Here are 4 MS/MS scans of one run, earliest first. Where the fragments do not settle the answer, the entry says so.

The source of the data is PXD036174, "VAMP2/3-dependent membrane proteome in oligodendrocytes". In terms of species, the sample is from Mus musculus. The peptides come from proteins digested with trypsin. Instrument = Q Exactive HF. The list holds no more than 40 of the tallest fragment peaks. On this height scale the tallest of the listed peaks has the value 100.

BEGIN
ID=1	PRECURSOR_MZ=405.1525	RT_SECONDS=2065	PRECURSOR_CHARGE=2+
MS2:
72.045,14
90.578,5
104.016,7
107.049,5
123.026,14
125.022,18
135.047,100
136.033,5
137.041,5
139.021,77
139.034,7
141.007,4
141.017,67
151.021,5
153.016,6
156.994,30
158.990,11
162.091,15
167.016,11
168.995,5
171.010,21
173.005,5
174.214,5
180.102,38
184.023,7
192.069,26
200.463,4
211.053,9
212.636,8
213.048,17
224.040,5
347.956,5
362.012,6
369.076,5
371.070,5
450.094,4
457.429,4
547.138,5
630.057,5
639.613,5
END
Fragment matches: no assignments
Call: no peptide assigned

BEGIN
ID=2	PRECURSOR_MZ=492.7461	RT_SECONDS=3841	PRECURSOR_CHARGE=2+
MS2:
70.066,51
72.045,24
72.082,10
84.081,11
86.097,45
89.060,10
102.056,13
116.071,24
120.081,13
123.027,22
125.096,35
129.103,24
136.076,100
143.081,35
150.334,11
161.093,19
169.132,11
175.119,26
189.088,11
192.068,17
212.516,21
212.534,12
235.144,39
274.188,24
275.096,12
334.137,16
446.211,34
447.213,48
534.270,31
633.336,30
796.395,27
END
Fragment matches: immonium V 72.082 | immonium E 102.056 | immonium Y 136.076 | a2 161.093 | y1 175.119 | b2 189.088 | y2 274.188 | b3-H2O 334.137 | y4 534.270 | y5 633.336 | y6 796.395
Call: STYVMEVR (99%)
Formula: C42H69N11O14S | Theoretical neutral mass: 983.4746 Da | Precursor mass error: +3.1 ppm | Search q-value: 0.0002 | Residues whose order the peaks leave open: S1-T2, M5-E6

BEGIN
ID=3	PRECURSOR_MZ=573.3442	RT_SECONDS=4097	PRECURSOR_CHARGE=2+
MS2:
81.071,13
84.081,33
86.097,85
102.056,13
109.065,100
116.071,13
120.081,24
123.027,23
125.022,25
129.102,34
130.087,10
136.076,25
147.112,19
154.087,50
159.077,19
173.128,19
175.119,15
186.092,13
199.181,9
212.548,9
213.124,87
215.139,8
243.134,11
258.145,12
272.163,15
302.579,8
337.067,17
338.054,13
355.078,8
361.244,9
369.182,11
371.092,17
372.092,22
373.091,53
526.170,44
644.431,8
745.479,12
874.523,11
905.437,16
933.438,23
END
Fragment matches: immonium K-NH3 84.081 | immonium L/I 86.097 | immonium E 102.056 | y1-H2O 129.102 | y1-NH3 130.087 | y1 147.112 | b2 159.077 | b3 272.163 | y3 361.244 | y6 644.431 | y7 745.479 | y8 874.523
Call: TGLETAVLLTK (99%)
Formula: C51H92N12O17 | Theoretical neutral mass: 1144.6703 Da | Precursor mass error: +3.1 ppm | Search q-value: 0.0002 | Residues whose order the peaks leave open: T1-G2, A6-L8, L9-T10

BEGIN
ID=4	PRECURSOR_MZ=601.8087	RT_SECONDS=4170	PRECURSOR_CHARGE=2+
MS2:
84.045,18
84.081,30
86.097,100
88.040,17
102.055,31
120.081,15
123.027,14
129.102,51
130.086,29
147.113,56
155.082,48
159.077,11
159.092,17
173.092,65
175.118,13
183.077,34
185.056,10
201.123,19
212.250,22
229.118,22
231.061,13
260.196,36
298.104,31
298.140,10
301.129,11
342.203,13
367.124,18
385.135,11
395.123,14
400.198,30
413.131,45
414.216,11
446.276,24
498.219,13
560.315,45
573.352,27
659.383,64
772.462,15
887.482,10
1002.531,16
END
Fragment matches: immonium E-H2O 84.045 | immonium K-NH3 84.081 | immonium L/I 86.097 | immonium D 88.040 | a1 102.055 | y1-H2O 129.102 | y1-NH3 130.086 | y1 147.113 | immonium W 159.092 | a2 173.092 | b2-H2O 183.077 | DI-CO internal 201.123 | DI internal 229.118 | DD internal 231.061 | y2 260.196 | b3-H2O 298.104 | NW internal 301.129 | VNW internal 400.198 | b4-H2O 413.131 | y3 446.276 | y4 560.315 | y5 659.383 | y6 772.462 | y7 887.482 | y8 1002.531
Call: EADDIVNWLK (99%)
Formula: C54H83N13O18 | Theoretical neutral mass: 1201.5979 Da | Precursor mass error: +4.1 ppm | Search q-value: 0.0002 | Residues whose order the peaks leave open: E1-A2